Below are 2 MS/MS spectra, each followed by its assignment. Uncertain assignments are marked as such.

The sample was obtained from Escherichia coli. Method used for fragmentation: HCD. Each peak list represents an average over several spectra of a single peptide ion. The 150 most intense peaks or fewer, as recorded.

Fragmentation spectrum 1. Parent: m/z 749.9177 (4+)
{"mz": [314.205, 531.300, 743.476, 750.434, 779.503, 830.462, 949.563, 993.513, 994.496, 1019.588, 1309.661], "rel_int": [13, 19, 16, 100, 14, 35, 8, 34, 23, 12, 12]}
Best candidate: TLVPVLGVPVQSAALSGVDSLYSIVQMPR
Confidence: 60%
Alternatives: something unlisted (40%)
Matched peaks: b3 (314.205), b8 (779.503), y7 (830.462), y8 (993.513)

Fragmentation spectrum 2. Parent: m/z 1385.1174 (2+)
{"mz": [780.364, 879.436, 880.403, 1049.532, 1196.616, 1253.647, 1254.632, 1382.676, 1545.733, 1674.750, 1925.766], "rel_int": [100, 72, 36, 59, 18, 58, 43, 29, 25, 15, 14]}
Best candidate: SN[+0.9840]GDGVGGSISYEYEGFGIVGAYGAADR
Confidence: 90%
Modified residues: deamidation on N2; Monoisotopic mass: 2768.2202 Da; Share of listed intensity explained: 89%; Organism: Escherichia coli; Stretches of unproven order: S1-Y12, G18-I19, G21-R28
Matched peaks: y8 (780.364), y9 (879.436), y11 (1049.532), y12 (1196.616), y13 (1253.647), y13 iso1 (1254.632), y14 (1382.676), y15 (1545.733), y16 (1674.750)